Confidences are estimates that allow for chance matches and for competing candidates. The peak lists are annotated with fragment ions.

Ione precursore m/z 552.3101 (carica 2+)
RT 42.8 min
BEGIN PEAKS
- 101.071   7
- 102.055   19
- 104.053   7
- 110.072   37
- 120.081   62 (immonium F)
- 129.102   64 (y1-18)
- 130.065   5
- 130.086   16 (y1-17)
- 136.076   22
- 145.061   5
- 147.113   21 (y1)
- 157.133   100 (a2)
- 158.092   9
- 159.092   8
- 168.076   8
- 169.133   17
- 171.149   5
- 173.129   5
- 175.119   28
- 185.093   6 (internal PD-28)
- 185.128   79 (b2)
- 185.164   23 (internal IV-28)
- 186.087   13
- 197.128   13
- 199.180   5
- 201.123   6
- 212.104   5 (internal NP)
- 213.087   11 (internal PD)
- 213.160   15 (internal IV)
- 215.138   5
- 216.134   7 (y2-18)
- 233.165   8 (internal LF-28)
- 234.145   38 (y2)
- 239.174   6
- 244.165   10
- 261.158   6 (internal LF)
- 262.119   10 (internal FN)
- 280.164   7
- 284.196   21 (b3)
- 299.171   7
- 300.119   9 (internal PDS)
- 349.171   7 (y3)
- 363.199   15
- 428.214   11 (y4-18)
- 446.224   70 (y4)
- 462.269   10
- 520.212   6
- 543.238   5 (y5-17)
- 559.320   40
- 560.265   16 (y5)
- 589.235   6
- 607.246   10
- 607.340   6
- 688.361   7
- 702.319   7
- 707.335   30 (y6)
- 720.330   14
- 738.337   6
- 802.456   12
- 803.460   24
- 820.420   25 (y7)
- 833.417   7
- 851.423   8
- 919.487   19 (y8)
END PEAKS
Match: AIVLFNPDSK, probability 99%
Formula: C51H82N12O15 | Calculated monoisotopic mass: 1102.6023 Da | Precursor mass error: +3.1 ppm | Share of listed intensity explained: 61% | Bonds covered: 8 of 9 | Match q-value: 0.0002 | Protein match: Retinoic acid receptor RXR-alpha (RXRA, P19793) | Taxon: Homo sapiens | Measured neutral mass: 1102.606 Da | Stretches of unproven order: A1-I2

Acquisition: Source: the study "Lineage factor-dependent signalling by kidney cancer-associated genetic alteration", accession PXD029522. The sample material stems from Homo sapiens. The sample: material: cells; health: clear cell renal cell carcinoma; treatment: anti-PAX8 pull-down. Protease used: trypsin. These are HCD spectra acquired on Q Exactive.